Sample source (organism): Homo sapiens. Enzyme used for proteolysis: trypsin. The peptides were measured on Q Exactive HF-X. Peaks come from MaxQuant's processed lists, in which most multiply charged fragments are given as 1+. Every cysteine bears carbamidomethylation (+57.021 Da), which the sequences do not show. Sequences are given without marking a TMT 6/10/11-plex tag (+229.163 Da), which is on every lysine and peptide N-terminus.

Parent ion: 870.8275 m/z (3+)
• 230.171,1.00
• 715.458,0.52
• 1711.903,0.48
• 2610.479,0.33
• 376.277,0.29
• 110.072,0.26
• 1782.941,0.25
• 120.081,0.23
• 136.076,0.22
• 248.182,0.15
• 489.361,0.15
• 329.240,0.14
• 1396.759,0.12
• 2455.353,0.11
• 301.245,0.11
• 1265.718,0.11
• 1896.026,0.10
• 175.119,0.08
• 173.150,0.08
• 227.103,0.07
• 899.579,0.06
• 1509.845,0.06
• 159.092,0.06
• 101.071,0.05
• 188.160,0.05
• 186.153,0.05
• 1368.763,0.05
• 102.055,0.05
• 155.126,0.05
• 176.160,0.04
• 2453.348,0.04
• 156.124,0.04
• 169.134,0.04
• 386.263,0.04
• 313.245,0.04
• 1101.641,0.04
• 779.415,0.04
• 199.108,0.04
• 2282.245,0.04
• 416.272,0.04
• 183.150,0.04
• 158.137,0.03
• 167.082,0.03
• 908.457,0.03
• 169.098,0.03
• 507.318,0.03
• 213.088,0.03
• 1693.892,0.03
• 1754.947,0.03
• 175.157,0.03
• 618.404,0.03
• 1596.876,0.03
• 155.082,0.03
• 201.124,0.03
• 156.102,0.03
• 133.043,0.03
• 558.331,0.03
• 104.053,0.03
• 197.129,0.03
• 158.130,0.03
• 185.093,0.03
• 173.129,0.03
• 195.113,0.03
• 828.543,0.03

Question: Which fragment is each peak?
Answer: y1 +K = 376.277, y2 +L = 489.361, y3 +E = 618.404, y4 +P = 715.458, y5 +I = 828.543, y6 +A = 899.579, y8 +SD = 1101.641, y16 = 2282.245, b1 +V = 329.240, b2 +S = 416.272, b5 +SFE = 779.415, b6 +E = 908.457, b7 +K = 1265.718, b8 +M = 1396.759, b9 +I = 1509.845, b10 +S = 1596.876, b11 +D = 1711.903, b12 +A = 1782.941, b13 +I = 1896.026, b11-H2O = 1693.892, a1 = 301.245, a8 = 1368.763, a12 = 1754.947, precursor = 2610.479, int. IS-CO = 173.129, int. PE-CO = 199.108, int. IS = 201.124, int. PE = 227.103, imm(E) = 102.055, imm(M) = 104.053, imm(F) = 120.081, tag ion = 230.171

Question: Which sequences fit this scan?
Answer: VSSFEEKMISDAIPELK, probability 0.99

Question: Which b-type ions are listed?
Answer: b1, b2, b5, b6, b7, b8, b9, b10, b11, b12 and b13.